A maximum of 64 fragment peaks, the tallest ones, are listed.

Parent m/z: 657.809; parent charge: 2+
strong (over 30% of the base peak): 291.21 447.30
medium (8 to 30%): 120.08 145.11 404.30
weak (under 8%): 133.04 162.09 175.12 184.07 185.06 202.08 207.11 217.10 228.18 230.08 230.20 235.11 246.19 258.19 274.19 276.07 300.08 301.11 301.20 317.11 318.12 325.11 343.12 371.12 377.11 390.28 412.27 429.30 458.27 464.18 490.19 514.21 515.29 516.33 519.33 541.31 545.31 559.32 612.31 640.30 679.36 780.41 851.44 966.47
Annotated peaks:
  120.08 Imm-F
  133.04 Imm-C(cam)
  145.11 cleaved tag
  184.07 internal SN-H2O
  202.08 internal SN
  207.11 a2
  217.10 b2-H2O
  230.08 internal ND
  235.11 b2
  274.19 y1-NH3
  276.07 internal C[+57.0215]D
  291.21 y1
  301.11 internal NDA
  317.11 internal SND
  377.11 internal TC[+57.0215]D
  404.30 y2
  464.18 b4
  519.33 y3
  679.36 y4
  780.41 y5
  851.44 y6
  966.47 y7
Rank 1: FSNDATC[+57.0215]DIK[+144.1021]
Reliability: 0.99
Monoisotopic mass: 1313.6044 Da; Intensity explained: 55%; From protein: Pyruvate dehydrogenase E1 component subunit alpha, testis-specific form, mitochondrial (Pdha2, P35487); Species: Mus musculus; Order taken from the database: F1-S2

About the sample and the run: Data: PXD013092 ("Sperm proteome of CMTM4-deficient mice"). Sample from Mus musculus. The protease here was trypsin. Mass spectrometer: Q Exactive.